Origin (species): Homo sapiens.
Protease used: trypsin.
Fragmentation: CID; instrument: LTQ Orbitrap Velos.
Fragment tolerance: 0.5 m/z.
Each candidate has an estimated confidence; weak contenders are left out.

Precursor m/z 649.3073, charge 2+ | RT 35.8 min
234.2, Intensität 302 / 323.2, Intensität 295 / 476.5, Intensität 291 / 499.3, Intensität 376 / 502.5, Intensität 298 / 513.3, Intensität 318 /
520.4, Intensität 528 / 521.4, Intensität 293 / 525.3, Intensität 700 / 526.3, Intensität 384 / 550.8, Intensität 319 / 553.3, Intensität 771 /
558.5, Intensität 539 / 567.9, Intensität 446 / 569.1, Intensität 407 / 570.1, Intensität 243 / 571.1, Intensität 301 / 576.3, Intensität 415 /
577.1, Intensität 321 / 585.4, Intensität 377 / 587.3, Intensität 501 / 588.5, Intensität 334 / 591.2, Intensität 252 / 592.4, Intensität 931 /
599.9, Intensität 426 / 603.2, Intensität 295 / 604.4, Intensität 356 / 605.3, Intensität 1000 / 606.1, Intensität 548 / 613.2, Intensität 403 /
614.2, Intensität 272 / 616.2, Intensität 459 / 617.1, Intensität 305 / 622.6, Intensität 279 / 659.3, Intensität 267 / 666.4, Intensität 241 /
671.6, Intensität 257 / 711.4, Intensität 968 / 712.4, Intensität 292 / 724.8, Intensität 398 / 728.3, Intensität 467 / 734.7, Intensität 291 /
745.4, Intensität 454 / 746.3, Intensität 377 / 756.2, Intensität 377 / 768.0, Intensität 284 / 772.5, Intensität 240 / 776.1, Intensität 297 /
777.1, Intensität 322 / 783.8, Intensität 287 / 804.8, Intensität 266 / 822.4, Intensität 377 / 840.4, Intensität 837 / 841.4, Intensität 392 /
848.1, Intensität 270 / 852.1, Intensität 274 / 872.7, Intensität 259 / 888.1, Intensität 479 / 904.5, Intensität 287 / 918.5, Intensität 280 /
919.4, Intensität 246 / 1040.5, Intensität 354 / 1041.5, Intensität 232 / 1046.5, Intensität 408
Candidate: QEAEEWYKSK
Reliability: very strong
Could also be: none found
Molecular formula: C58H84N14O20
Calculated mass: 1296.5986 Da
Precursor error: +1.1 ppm
Share of listed intensity explained: 22%
Cleavages seen: 6 of 9
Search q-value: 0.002
Observed mass: 1296.600 Da
Peptide ends: one end was not made by the enzyme
Annotated peaks:
- 234.2: y2
- 525.3: y4
- 711.4: y5
- 840.4: y6
- 1040.5: y8
- 585.4: y9 2+
- 587.3: b5
- 476.5: y7-H2O 2+
- 918.5: b7-H2O
- 712.4: y5 iso1
- 841.4: y6 iso1
- 1041.5: y8 iso1